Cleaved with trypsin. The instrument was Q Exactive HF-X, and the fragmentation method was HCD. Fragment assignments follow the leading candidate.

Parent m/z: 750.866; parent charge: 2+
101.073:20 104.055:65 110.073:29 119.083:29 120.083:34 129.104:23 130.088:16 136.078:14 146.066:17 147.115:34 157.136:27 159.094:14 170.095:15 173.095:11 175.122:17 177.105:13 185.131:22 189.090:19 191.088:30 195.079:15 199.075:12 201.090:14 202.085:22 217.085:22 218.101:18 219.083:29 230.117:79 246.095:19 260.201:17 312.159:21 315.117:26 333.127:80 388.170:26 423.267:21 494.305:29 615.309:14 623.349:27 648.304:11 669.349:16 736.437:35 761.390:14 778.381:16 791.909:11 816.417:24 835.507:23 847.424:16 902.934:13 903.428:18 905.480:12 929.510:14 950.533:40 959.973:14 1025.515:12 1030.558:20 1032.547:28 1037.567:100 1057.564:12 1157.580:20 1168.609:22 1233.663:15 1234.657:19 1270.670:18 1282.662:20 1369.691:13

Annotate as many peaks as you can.
147.115 → y_1 +K
260.201 → y_2 +I
423.267 → y_3 +Y
494.305 → y_4 +A
623.349 → y_5 +E
736.437 → y_6 +I
835.507 → y_7 +V
950.533 → y_8 +D
1037.567 → y_9 +S
1168.609 → y_10 +M
1282.662 → y_11 +N
1369.691 → y_12 +S
219.083 → b_2 +MS
333.127 → b_3 +N
129.104 → y_1-H2O
130.088 → y_1-NH3
315.117 → b_3-H2O
191.088 → a_2
173.095 → int(EA-CO)
201.090 → int(EA)
202.085 → int(SN)
218.101 → int(NM-CO)
246.095 → int(NM)
104.055 → imm M
136.078 → imm Y

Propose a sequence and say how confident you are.
1. MSNMSDVIEAYIK [0.99]
Further peaks fit a co-eluting peptide: VSEEQLFYLMSR (2+, m/z 751.38): y_1 175.122, y_5 669.349, y_6 816.417, y_7 929.510, y_8 1057.564